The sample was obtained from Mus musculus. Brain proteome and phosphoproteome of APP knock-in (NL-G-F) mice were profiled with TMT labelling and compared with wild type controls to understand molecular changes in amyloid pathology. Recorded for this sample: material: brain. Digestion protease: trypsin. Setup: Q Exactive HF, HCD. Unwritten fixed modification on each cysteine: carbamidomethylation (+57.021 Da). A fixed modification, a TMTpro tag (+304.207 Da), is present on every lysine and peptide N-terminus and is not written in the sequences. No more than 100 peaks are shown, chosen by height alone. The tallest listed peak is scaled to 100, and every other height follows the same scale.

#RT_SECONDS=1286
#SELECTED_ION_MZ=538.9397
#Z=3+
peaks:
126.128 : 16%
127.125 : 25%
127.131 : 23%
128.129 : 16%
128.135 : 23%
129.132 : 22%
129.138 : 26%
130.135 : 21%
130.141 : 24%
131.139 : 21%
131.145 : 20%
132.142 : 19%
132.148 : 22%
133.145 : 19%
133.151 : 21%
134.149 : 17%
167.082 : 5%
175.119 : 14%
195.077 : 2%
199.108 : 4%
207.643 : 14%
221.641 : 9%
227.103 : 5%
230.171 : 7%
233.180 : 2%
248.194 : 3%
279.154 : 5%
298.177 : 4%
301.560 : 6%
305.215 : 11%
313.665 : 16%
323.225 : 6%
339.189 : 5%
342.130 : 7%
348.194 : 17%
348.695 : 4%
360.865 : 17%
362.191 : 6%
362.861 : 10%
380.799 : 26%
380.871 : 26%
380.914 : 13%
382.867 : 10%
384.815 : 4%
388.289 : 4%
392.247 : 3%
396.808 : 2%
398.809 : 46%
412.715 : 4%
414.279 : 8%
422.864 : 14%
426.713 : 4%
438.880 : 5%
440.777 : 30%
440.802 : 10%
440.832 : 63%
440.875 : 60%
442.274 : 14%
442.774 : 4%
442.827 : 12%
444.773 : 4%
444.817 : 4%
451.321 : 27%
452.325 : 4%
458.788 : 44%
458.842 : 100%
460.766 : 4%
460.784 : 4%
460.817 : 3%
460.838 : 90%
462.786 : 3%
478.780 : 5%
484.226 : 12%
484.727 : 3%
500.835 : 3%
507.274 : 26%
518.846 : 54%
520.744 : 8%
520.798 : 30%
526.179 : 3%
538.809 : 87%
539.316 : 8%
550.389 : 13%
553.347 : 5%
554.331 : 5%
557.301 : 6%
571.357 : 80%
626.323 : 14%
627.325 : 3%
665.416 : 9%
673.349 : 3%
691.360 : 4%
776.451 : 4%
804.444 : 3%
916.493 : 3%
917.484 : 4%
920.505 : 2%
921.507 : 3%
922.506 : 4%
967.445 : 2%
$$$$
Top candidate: HDS[Phospho]PEDVK (0.90)
Modified residues: phosphorylation on S3; Formula: C54[13C]14H110N13[15N]4O25P; Precursor error: +1.6 ppm; Cleavages seen: 5 of 7; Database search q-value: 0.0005; From protein: Stress-induced-phosphoprotein 1 (Stip1, Q60864); Protein positions: 479-486; Taxon: Mus musculus; Neutral mass: 1613.797 Da; Order taken from the database: S3-E5
Fragment ions: reporter ion 126.128, reporter ion 127.125, reporter ion 127.131, reporter ion 128.129, reporter ion 128.135, reporter ion 129.132, reporter ion 129.138, reporter ion 130.135, reporter ion 130.141, reporter ion 131.139, reporter ion 131.145, reporter ion 132.142, reporter ion 132.148, reporter ion 133.145, reporter ion 133.151, reporter ion 134.149, b1++ 221.641, b2++ 279.154, cleaved tag 305.215, b3-H3PO4++ 313.665, b4-H3PO4++ 362.191, a1 414.279, b5-H3PO4++ 426.713, b1 442.274, y1 451.321, y1 13C 452.325, b6-H3PO4++ 484.226, b6-H3PO4++ 13C 484.727, y2 550.389, b2 557.301, b3-H3PO4 626.323, b3-H3PO4 13C 627.325, y3 665.416, y4-H2O 776.451, b6-H3PO4 967.445